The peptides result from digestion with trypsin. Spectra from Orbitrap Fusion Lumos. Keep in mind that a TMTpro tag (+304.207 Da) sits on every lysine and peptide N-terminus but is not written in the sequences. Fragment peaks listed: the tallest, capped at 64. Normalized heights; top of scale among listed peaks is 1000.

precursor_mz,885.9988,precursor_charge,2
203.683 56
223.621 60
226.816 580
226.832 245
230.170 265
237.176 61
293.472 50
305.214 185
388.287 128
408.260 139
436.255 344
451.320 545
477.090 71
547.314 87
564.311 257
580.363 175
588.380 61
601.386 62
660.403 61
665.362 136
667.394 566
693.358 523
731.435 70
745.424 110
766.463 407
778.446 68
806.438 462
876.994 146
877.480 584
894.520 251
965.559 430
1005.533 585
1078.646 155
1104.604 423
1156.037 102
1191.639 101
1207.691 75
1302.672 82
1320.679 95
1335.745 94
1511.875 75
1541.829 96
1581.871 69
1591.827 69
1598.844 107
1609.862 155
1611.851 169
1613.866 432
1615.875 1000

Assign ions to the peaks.
- y1, 451.320
- y2, 580.363
- y3, 667.394
- y4, 766.463
- y5, 894.520
- y6, 965.559
- y7, 1078.646
- y8, 1207.691
- y9, 1335.745
- b1, 436.255
- b2, 564.311
- b3, 693.358
- b4, 806.438
- b5, 877.480
- b6, 1005.533
- b7, 1104.604
- b8, 1191.639
- b9, 1320.679
- b9-H2O, 1302.672
- a1, 408.260
- a3, 665.362
- a4, 778.446
- precursor-H2O 2+, 876.994
- whole tag, 305.214

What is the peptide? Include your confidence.
MQELAQVSQ[Deamidated]K (very strong)

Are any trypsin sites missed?
No missed sites.

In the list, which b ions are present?
b1, b2, b3, b4, b5, b6, b7, b8 and b9.